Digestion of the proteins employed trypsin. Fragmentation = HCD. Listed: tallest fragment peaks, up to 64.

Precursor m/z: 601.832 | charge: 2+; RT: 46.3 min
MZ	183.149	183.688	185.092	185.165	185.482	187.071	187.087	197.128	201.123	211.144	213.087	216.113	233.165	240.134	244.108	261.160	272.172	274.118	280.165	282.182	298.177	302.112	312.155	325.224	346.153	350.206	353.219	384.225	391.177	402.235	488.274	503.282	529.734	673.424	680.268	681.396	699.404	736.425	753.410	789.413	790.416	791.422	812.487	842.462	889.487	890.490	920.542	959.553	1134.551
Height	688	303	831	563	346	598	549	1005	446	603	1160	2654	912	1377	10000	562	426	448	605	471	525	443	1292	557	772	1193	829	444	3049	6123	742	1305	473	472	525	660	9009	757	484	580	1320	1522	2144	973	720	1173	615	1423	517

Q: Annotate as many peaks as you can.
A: y4 = 402.24, y5 = 503.28, y7 = 699.40, y7²⁺ = 350.21, y8 = 812.49, y9 = 959.55, b2 = 244.11, b3 = 391.18, y4-H2O = 384.23, y7-H2O = 681.40, a2 = 216.11, internal LP-CO = 183.15, internal PV = 197.13, internal VT = 201.12, internal LP = 211.14, internal FL-CO = 233.17, internal FL = 261.16, internal PVT-H2O = 280.17, internal PVT = 298.18

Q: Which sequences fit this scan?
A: GWFLPVTPGTK - 99%

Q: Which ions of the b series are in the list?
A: b2 and b3.

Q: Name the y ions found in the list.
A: y4, y5, y7, y8 and y9.